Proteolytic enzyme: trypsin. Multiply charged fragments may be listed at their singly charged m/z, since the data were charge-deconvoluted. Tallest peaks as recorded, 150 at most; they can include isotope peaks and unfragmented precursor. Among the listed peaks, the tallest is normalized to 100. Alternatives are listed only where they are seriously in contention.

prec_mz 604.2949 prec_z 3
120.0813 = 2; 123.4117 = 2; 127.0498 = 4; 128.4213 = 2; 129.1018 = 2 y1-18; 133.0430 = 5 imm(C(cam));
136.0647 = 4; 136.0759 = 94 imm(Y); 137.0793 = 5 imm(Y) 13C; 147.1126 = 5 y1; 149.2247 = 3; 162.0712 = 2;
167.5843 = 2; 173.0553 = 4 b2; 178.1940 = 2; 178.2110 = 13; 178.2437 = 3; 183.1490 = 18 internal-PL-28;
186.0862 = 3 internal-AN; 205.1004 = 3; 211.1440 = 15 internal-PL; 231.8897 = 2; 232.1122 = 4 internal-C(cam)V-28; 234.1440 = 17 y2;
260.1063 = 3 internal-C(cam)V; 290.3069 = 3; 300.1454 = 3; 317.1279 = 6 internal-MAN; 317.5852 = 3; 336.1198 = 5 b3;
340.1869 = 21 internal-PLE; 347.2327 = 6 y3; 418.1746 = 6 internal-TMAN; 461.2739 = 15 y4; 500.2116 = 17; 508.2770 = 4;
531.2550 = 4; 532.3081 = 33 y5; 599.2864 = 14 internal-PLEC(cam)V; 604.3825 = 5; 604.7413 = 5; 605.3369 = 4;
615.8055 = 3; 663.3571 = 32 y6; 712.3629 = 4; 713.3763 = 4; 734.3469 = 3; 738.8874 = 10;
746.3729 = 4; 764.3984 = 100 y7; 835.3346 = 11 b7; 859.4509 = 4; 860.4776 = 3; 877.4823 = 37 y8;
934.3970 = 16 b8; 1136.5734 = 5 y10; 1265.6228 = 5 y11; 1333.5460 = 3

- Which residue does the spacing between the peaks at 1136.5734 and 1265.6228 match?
  A gap of 129.0494 fits glutamate (E), residue mass 129.0426.

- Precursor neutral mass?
  1809.863 Da, calculated as (m/z − 1.00728) × 3.

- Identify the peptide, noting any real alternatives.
  GDYPLEC(cam)VLTMANISK (99%)